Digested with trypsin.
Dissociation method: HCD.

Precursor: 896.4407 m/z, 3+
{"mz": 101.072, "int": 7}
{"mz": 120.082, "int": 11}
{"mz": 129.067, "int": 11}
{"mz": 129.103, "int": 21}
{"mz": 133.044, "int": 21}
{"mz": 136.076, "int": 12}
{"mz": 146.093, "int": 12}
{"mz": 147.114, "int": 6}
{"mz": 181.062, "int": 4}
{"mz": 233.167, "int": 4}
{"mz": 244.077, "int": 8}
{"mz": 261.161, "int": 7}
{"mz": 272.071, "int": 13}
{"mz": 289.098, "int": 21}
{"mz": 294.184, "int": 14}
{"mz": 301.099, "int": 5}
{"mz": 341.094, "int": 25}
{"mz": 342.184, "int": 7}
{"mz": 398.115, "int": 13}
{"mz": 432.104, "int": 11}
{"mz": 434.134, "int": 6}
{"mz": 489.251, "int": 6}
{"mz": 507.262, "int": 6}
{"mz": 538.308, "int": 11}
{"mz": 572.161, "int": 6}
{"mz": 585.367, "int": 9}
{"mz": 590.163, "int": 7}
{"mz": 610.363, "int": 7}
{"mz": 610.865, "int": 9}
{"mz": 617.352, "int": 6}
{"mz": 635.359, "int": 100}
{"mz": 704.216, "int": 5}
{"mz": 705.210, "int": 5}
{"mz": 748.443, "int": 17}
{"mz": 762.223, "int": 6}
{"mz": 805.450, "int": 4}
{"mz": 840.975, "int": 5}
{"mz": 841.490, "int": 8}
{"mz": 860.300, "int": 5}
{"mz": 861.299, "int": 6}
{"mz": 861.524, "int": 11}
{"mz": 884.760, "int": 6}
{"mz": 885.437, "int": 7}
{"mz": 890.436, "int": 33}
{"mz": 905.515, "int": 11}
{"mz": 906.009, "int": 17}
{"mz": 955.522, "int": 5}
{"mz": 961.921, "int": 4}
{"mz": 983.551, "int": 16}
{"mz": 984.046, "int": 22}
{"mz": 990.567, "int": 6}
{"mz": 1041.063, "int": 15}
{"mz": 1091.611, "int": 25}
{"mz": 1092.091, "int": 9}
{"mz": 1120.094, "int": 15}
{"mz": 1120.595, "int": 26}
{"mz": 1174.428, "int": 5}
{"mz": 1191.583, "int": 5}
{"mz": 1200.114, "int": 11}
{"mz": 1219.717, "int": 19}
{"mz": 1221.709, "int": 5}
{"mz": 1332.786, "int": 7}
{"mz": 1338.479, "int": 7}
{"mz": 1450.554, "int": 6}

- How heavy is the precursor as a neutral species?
  Neutral mass: 2686.300 Da; formula: (m/z − 1.00728) × 3.

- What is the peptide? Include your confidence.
  QC(cam)C(cam)GTDGVEANYIKTEILPPFFK (99%)

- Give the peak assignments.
  y5 (635.359), precursor-H2O+++ (890.436), y20++ M+1 (1120.595), y9 (1091.611), y17++ M+1 (984.046), b2 (289.098), y1-H2O (129.103), imm. C(cam) (133.044), y10 (1219.717), y6 (748.443), y15++ M+1 (906.009), y17++ (983.551), y18++ (1041.063), y20++ (1120.094), y2 (294.184), b2-NH3 (272.071), imm. Y (136.076), y4 (538.308), b3-NH3 (432.104), y7 (861.524), y21++ (1200.114), imm. F (120.082), y15++ (905.515), y10++ M+1 (610.865), a1 (101.072), y10++ (610.363), y11 (1332.786), internal PPF (342.184), b12-NH3 (1338.479), b5-NH3 (590.163), y8 (990.567), y1 (147.114), b7-NH3 (762.223), internal PPFF (489.251), internal C(cam)GTD (434.134), b8-NH3 (861.299), b8-H2O (860.300), y21-NH3++ (1191.583), b6-H2O (704.216), b6-NH3 (705.210), y14++ (840.975), b11-H2O (1174.428), y13++ (805.450), b17-NH3++ (961.921)